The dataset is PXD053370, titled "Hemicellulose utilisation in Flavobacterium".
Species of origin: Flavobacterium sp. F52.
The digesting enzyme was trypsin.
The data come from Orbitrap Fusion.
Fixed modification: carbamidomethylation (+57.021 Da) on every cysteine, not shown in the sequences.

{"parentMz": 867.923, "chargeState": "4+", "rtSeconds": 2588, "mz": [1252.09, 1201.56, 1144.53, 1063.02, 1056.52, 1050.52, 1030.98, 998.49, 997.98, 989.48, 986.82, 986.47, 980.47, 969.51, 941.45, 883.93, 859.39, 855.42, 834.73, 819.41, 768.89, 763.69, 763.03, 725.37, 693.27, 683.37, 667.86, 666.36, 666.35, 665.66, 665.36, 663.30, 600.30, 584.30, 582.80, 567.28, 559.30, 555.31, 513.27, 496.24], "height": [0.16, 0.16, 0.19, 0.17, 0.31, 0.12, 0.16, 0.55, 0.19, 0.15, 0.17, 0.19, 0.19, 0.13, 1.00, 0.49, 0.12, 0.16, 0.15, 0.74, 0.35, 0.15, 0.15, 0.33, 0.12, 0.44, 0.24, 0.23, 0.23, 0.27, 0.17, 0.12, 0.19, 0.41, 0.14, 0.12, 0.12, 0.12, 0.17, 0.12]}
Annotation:
y12++: 667.86
y13++: 725.37
y14++: 768.89
y15++: 819.41
y16++: 883.93
y17++: 941.45
y18++: 997.98
y18+++: 665.66
y20+++: 763.03
y21++: 1201.56
b5: 513.27
b6: 584.30
b7: 683.37
b9: 855.42
y18-NH3++: 989.48
b5-NH3: 496.24
b6-NH3: 567.28
b7-H2O: 665.36
Best match: STNPIAVGDIVDYELDETSDAVTGTIHTIHER [0.90]
Mods: none | Elemental formula: C148H234N40O56 | Theoretical neutral mass: 3467.6692 Da | Intensity explained: 58% | Backbone bonds with an ion: 13 of 31 | Neutral mass: 3467.663 Da | Order not shown by the fragments: S1-I5, G8-D9, I10-V11, Y13-E14, A21-R32